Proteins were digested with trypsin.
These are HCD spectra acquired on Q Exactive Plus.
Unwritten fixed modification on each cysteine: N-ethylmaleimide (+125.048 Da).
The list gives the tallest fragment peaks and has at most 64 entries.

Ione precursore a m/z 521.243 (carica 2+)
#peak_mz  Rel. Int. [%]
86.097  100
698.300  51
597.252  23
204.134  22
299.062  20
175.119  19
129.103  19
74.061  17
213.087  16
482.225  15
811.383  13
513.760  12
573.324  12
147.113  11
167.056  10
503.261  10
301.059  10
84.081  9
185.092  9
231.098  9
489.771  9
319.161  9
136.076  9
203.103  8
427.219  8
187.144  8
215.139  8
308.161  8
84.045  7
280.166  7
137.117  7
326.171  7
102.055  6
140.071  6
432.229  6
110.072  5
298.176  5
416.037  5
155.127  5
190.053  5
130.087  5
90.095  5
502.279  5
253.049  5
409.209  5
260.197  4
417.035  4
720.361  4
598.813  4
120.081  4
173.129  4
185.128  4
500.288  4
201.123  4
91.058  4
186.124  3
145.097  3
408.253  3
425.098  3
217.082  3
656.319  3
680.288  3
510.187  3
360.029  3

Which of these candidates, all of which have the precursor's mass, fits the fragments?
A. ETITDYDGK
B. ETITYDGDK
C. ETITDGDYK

ETITDYDGK, choice A. Matched b and y fragment ions: 8 for A, 6 for B and 6 for C.

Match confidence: almost certain, 99%
Ions assigned: 74.061: immonium T, 84.045: immonium E-H2O, 84.081: immonium K-NH3, 86.097: immonium L/I, 102.055: a1, 129.103: y1-H2O, 130.087: y1-NH3, 136.076: immonium Y, 147.113: y1, 186.124: y2-H2O, 187.144: int TI-CO, 203.103: a2, 204.134: y2, 213.087: b2-H2O, 215.139: int TI, 217.082: int TD, 231.098: b2, 319.161: y3, 326.171: b3-H2O, 427.219: b4-H2O, 482.225: y4, 597.252: y5, 680.288: y6-H2O, 698.300: y6, 811.383: y7